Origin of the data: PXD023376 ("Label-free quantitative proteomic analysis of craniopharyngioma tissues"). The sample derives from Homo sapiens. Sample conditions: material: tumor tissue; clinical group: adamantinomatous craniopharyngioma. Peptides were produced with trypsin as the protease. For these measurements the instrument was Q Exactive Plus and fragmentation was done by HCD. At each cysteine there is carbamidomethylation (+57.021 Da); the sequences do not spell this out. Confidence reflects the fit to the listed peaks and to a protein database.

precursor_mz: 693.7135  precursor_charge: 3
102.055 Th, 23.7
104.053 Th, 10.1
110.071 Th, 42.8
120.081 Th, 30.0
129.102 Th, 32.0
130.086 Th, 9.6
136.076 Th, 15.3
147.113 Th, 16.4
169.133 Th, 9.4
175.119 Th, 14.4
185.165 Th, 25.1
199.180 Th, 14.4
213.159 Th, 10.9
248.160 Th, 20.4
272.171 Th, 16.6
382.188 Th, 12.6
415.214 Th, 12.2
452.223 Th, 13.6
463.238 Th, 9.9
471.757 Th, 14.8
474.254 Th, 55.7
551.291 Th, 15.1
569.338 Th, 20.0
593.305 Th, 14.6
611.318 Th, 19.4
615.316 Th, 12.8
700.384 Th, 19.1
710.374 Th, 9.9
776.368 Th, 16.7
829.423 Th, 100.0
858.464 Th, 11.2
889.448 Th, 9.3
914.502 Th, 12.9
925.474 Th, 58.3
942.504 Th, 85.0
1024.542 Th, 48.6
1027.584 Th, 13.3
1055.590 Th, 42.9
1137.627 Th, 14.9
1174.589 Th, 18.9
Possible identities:
1. RLLEGMELIVSQVHPETK - 99%
Modified residues: none
Molecular formula: C91H155N25O28S
Theoretical neutral mass: 2078.1194 Da
Explained intensity: 77%
Measured neutral mass: 2078.119 Da
Stretches of unproven order: R1-G5, S11-Q12, P15-E16
Peak assignments: Imm-E 102.055, Imm-M 104.053, Imm-H 110.071, y1-18 129.102, y1-17 130.086, y1 147.113, int(IV-28) 185.165, int(IV) 213.159, y2 248.160, b7(2+) 415.214, int(SQVH) 452.223, y8(2+) 463.238, b8(2+) 471.757, y4 474.254, b5 569.338, y5-18 593.305, y5 611.318, b6 700.384, y6 710.374, b7 829.423, y8 925.474, b8 942.504, y9 1024.542, b9 1055.590, y10 1137.627